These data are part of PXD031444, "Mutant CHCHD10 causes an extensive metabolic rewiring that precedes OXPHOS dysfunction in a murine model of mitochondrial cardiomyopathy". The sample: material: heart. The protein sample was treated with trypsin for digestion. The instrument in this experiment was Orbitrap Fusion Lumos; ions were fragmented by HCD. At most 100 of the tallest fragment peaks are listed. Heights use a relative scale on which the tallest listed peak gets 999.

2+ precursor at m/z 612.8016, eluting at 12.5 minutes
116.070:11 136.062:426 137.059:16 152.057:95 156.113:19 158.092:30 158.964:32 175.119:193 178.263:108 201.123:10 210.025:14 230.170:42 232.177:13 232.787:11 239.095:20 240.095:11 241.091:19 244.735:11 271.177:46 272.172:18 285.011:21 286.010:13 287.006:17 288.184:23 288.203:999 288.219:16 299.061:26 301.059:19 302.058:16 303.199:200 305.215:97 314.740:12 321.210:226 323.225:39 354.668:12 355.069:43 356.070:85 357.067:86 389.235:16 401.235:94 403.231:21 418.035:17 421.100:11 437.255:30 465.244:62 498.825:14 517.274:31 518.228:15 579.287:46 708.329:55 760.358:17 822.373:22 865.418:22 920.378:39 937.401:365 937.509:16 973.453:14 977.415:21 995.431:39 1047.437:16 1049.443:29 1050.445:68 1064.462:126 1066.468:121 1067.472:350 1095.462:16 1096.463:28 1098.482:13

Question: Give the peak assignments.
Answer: y(1) +R (175.119) | y(2) +I (288.203) | y(3) +D (403.231) | y(4) +N (517.274) | y(6) +NE (760.358) | b(1) +[TMTpro]-C[Carbamidomethyl] (465.244) | b(2) +N (579.287) | b(3) +E (708.329) | b(4) +N (822.373) | b(5) +D (937.401) | y(1)-NH3 (158.092) | y(2)-NH3 (271.177) | b(5)-NH3 (920.378) | a(1) (437.255) | whole tag (305.215)

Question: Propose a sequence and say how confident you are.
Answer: [TMTpro]-C[Carbamidomethyl]NENDIR, probability 99%

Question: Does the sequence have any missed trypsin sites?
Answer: Zero missed sites.

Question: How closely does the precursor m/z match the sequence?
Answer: Calc. m/z 612.8017, error -0.2 ppm.

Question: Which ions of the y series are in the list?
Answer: y1, y2, y3, y4 and y6.